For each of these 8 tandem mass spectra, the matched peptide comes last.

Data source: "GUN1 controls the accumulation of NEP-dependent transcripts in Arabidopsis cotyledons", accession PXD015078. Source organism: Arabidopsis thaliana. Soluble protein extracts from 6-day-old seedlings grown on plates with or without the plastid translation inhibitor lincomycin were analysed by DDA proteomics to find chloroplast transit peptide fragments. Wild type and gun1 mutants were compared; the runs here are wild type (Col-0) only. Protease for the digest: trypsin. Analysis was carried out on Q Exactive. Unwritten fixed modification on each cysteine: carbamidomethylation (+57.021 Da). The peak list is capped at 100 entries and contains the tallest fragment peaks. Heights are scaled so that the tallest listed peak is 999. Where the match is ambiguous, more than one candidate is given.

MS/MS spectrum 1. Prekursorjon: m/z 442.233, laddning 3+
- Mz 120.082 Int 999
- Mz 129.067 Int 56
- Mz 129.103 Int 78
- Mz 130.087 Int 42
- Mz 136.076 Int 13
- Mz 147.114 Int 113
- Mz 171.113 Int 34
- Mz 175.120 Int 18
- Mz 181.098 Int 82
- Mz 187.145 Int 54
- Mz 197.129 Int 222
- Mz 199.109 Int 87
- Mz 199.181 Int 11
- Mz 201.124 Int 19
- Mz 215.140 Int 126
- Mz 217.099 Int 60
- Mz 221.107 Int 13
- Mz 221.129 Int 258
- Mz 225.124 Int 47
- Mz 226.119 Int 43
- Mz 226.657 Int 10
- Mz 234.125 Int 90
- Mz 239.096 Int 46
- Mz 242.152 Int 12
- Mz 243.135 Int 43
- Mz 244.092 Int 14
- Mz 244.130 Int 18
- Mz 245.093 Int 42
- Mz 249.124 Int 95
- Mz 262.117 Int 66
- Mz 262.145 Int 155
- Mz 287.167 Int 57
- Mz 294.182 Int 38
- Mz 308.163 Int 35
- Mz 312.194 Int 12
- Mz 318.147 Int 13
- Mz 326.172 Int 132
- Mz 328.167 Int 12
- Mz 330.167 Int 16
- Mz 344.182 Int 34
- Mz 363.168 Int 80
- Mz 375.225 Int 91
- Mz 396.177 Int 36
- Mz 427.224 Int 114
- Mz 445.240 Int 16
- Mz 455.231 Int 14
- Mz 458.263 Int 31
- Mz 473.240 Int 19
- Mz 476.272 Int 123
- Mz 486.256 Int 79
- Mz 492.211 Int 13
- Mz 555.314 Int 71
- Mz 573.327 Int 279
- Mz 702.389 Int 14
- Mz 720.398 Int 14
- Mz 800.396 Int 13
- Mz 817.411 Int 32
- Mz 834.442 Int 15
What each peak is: 147.11 is y1, 262.15 is y2, 375.23 is y3, 476.27 is y4, 573.33 is y5, 287.17 is y5 2+, 720.40 is y6, 834.44 is y7, 243.14 is b2, 344.18 is b3, 129.10 is y1-H2O, 130.09 is y1-NH3, 244.13 is y2-H2O, 458.26 is y4-H2O, 555.31 is y5-H2O, 702.39 is y6-H2O, 817.41 is y7-NH3, 225.12 is b2-H2O, 326.17 is b3-H2O, 473.24 is b4-H2O, 215.14 is a2, 171.11 is int PT-CO, 181.10 is int PT-H2O, 199.11 is int PT, 221.13 is int TF-CO, 249.12 is int TF, 294.18 is int PTI-H2O, 312.19 is int PTI, 330.17 is int TID, 363.17 is int TFN, 427.22 is int PTID, 120.08 is immonium F
Call: EITFNFPTIDK, 99%

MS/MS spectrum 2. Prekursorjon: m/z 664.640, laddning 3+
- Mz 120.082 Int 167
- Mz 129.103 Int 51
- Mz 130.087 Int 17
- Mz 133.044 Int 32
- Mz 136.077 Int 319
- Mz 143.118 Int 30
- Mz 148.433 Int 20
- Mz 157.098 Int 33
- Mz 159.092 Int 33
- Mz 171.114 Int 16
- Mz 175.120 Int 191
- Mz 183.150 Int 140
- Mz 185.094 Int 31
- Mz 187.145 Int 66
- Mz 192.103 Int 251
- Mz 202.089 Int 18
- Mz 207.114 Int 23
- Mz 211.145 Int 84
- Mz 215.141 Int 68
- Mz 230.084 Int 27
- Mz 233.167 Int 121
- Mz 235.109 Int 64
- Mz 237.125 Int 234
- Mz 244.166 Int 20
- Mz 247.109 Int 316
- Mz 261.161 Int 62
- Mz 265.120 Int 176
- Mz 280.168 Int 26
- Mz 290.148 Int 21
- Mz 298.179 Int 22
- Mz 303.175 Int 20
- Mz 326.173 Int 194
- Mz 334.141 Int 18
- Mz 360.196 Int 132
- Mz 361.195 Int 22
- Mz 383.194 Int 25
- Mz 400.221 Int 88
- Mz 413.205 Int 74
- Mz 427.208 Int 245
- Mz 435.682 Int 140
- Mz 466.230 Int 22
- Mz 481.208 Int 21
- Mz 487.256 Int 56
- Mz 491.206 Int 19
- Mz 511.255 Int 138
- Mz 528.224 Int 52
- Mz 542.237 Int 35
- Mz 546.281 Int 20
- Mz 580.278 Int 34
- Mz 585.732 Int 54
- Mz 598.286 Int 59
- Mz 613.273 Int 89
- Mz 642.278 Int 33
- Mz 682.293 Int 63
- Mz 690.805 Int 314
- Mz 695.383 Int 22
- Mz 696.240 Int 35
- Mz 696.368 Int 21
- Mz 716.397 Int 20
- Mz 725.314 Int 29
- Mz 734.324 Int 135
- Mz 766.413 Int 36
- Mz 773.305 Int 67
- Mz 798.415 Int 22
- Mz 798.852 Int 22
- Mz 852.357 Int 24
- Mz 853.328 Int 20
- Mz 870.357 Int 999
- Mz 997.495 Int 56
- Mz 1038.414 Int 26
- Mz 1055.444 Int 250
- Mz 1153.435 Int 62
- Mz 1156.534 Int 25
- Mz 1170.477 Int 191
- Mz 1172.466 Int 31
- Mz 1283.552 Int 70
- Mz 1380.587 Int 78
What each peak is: 175.12 is y1, 290.15 is y2, 427.21 is y3, 542.24 is y4, 613.27 is y5, 773.31 is y6, 870.36 is y7, 435.68 is y7 2+, 1055.44 is y9, 528.22 is y9 2+, 1170.48 is y10, 585.73 is y10 2+, 1283.55 is y11, 642.28 is y11 2+, 690.81 is y12 2+, 734.32 is y13 2+, 265.12 is b2, 853.33 is y7-NH3, 1038.41 is y9-NH3, 1153.44 is y10-NH3, 682.29 is y12-NH3 2+, 725.31 is y13-H2O 2+, 798.85 is y14-H2O 2+, 247.11 is b2-H2O, 360.20 is b3-H2O, 237.13 is a2, 157.10 is int SP-CO, 183.15 is int PL-CO, 185.09 is int SP, 187.15 is int TI-CO, 207.11 is int FS-CO, 211.15 is int PL, 215.14 is int TI, 233.17 is int IF-CO, 235.11 is int FS, 261.16 is int IF, 280.17 is int SPL-H2O, 298.18 is int SPL, 326.17 is int PLD, 383.19 is int PLDG, 413.21 is int SPLD, 511.26 is int PLDGQ, 120.08 is immonium F, 133.04 is immonium C(cam), 136.08 is immonium Y
Call: YTIFSPLDGQPCADHDR, 99%

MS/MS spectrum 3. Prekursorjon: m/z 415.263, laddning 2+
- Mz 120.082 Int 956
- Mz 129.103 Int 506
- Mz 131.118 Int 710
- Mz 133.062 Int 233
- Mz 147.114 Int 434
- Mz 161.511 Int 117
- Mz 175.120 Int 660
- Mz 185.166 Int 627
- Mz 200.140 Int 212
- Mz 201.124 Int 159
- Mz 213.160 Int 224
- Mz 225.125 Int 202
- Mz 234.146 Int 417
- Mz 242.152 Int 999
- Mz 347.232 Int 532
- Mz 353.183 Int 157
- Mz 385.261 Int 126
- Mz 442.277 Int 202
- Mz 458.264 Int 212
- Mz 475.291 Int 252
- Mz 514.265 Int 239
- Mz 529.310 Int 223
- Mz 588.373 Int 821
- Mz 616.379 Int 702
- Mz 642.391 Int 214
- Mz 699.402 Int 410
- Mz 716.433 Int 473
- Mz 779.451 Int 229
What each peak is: 147.11 is y1, 234.15 is y2, 347.23 is y3, 475.29 is y4, 588.37 is y5, 716.43 is y6, 242.15 is b2, 129.10 is y1-H2O, 458.26 is y4-NH3, 699.40 is y6-NH3, 225.13 is b2-NH3, 201.12 is int LS
Call: LQIQLSK, 99%

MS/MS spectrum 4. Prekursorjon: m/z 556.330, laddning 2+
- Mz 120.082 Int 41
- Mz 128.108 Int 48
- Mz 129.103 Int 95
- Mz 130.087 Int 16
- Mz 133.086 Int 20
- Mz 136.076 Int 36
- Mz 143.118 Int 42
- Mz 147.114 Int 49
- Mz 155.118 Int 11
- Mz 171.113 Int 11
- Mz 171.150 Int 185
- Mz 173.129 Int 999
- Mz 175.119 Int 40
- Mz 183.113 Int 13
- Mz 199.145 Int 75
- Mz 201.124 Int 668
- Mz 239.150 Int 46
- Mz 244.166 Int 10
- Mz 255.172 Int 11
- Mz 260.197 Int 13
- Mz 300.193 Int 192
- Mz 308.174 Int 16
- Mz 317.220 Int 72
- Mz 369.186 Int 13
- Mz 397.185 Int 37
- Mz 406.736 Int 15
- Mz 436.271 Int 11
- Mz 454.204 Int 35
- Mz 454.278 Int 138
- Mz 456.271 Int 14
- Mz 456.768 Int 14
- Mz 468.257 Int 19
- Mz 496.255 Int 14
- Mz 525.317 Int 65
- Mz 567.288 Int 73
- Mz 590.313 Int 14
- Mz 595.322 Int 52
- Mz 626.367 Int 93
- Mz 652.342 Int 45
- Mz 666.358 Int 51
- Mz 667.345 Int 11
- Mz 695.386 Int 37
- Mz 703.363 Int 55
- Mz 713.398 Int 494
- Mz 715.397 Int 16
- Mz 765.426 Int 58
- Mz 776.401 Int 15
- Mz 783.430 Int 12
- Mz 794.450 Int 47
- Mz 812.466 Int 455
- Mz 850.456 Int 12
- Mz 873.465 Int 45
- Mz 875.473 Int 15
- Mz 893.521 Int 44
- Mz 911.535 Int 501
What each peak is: 147.11 is y1, 260.20 is y2, 317.22 is y3, 454.28 is y4, 525.32 is y5, 626.37 is y6, 713.40 is y7, 812.47 is y8, 406.74 is y8 2+, 911.54 is y9, 456.27 is y9 2+, 201.12 is b2, 300.19 is b3, 129.10 is y1-H2O, 130.09 is y1-NH3, 436.27 is y4-H2O, 695.39 is y7-H2O, 794.45 is y8-H2O, 893.52 is y9-H2O, 183.11 is b2-H2O, 173.13 is a2, 143.12 is int GL-CO, 171.11 is int GL, 171.15 is int VV-CO, 199.15 is int VV, 308.17 is int HGL, 397.19 is int STAH
Call: TVVVSTAHGLK, 99%

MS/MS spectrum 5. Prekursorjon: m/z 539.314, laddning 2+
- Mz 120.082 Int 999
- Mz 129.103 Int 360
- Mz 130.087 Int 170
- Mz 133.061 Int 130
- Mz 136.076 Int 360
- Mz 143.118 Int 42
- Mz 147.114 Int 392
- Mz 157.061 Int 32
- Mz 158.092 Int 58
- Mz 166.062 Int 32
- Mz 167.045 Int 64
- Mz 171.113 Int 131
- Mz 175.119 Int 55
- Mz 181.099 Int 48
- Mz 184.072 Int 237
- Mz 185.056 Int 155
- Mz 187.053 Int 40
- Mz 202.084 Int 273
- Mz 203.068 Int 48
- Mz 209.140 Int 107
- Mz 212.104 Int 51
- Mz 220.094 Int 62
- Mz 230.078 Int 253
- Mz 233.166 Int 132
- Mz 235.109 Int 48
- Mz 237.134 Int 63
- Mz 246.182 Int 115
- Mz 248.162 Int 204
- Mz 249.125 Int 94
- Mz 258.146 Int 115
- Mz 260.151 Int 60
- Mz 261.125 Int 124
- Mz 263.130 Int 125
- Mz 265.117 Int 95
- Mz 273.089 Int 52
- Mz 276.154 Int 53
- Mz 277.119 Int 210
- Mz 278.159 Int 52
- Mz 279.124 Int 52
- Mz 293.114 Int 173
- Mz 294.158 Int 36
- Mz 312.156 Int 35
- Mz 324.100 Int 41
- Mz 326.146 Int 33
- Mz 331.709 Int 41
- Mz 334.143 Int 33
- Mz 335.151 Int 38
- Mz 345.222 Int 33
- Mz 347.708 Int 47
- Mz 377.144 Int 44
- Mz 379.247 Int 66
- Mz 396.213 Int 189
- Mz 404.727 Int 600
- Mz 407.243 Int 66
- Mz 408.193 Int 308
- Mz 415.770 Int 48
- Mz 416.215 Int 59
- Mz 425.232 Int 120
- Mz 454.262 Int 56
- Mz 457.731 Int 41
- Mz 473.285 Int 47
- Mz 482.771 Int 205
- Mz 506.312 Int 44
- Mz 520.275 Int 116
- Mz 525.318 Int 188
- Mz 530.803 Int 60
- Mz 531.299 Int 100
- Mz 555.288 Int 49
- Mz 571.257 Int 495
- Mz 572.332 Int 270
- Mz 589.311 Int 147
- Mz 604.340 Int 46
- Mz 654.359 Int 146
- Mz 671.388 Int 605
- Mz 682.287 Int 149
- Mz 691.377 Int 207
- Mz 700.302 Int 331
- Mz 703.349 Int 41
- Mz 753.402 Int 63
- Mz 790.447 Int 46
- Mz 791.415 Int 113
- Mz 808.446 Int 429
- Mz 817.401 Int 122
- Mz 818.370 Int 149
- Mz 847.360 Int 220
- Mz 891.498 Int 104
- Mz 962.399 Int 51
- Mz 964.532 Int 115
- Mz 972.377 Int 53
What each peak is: 133.06 is y1, 220.09 is y2, 416.22 is y4, 671.39 is y6, 808.45 is y7, 404.73 is y7 2+, 454.26 is y8 2+, 964.53 is y9, 482.77 is y9 2+, 171.11 is b2, 407.24 is b4, 506.31 is b5, 331.71 is b6 2+, 473.29 is b9 2+, 202.08 is y2-H2O, 203.07 is y2-NH3, 555.29 is y5-NH3, 654.36 is y6-NH3, 791.42 is y7-NH3, 396.21 is y7-NH3 2+, 143.12 is a2, 379.25 is a4, 530.80 is prec-NH3 2+, 294.16 is int GVH
Call: IGVHVRPVSN, 99%

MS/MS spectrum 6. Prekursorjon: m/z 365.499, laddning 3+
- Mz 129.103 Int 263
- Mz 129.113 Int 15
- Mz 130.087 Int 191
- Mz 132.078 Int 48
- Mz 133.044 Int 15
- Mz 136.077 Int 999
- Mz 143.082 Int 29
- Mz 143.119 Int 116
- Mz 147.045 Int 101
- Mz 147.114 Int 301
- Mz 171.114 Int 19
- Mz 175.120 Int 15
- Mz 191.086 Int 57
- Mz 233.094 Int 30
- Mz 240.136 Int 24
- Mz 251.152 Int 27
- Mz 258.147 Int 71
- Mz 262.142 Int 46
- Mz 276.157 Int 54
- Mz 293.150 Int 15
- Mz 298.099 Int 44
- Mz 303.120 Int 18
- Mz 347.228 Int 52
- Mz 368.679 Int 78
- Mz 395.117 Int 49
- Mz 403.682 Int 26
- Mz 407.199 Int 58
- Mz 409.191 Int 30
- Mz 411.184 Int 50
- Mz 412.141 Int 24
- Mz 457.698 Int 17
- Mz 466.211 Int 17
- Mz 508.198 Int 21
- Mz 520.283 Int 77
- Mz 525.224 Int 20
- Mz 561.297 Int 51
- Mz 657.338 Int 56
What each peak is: 147.11 is y1, 276.16 is y2, 407.20 is y3, 520.28 is y4, 657.34 is y5, 409.19 is y6 2+, 466.21 is y7 2+, 129.10 is y1-H2O, 130.09 is y1-NH3, 258.15 is y2-H2O, 457.70 is y7-NH3 2+, 251.15 is int HL, 298.10 is int CH, 411.18 is int CHL, 412.14 is int NCH, 525.22 is int NCHL, 133.04 is immonium C(cam), 136.08 is immonium Y
Call: YNCHLMEK, 99%

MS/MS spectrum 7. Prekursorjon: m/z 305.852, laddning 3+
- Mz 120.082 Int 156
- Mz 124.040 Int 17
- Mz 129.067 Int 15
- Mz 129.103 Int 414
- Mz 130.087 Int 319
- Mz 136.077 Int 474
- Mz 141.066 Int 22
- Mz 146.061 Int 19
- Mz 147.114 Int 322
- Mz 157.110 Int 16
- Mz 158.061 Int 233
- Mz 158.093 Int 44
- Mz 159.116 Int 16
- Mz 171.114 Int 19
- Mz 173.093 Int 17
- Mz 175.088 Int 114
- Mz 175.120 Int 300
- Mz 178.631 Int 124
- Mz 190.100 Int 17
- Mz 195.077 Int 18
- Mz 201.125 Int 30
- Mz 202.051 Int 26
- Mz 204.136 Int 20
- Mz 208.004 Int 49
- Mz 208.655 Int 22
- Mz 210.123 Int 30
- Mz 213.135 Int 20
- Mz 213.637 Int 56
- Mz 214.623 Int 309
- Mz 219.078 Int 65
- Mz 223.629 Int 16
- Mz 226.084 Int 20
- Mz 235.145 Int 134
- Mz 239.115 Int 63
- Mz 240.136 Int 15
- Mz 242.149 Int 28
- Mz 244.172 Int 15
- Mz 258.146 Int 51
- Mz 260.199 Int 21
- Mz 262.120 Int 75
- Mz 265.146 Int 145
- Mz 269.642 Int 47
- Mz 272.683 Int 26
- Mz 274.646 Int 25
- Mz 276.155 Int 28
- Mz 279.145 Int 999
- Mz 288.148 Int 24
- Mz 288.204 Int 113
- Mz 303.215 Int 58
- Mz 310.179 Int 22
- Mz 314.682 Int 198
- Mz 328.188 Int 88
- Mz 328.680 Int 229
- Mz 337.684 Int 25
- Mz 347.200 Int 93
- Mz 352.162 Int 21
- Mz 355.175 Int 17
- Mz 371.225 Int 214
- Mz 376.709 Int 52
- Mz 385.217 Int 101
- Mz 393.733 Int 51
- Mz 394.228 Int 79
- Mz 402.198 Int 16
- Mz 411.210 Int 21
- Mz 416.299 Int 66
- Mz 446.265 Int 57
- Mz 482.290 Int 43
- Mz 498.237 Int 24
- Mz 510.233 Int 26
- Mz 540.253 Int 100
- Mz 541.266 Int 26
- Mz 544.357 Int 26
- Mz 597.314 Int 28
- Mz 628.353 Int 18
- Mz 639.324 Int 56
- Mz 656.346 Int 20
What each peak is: 147.11 is y1, 260.20 is y2, 157.11 is b2 2+, 214.62 is b3 2+, 279.15 is b4 2+, 656.35 is b5, 328.68 is b5 2+, 129.10 is y1-H2O, 130.09 is y1-NH3, 411.21 is b3-NH3, 540.25 is b4-NH3, 639.32 is b5-NH3, 376.71 is b6-NH3 2+, 628.35 is a5
Call: RRDEVIK, 95%

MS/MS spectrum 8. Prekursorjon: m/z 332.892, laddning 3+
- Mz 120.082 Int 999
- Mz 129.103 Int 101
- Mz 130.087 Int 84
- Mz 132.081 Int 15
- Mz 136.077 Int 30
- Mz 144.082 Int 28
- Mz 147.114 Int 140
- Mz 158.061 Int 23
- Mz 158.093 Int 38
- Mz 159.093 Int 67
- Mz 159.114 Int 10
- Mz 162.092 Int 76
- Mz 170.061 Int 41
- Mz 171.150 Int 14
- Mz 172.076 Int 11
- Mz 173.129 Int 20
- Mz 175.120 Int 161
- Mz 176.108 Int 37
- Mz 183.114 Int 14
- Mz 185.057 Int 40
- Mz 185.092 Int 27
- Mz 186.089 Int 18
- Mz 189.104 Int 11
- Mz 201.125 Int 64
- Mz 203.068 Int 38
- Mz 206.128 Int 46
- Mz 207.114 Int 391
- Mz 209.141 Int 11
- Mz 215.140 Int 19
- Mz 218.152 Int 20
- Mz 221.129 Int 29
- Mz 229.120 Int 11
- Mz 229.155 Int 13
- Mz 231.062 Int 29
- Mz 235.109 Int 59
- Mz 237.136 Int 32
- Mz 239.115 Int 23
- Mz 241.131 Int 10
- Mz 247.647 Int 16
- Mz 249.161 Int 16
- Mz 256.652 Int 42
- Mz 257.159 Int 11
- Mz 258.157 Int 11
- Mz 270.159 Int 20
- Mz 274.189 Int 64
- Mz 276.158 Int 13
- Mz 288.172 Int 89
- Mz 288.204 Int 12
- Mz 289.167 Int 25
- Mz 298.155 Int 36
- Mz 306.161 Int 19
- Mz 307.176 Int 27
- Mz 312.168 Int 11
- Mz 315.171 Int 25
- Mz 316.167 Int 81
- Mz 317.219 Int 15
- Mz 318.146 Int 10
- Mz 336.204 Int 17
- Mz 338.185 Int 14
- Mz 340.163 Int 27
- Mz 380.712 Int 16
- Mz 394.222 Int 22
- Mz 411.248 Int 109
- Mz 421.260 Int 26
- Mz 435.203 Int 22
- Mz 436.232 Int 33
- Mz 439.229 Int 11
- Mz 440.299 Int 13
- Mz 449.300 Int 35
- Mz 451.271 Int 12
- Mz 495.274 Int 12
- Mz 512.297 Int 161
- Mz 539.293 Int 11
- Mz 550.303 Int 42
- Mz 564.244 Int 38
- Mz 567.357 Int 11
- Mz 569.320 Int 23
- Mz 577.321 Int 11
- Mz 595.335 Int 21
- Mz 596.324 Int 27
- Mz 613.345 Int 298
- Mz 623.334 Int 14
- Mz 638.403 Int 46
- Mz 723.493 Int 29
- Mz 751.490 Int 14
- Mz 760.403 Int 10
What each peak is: 147.11 is y1, 317.22 is y3, 159.11 is y3 2+, 449.30 is y8 2+, 201.13 is b2, 129.10 is y1-H2O, 130.09 is y1-NH3, 440.30 is y8-H2O 2+, 183.11 is b2-H2O, 173.13 is a2
Call: VTRPILGIK, 90%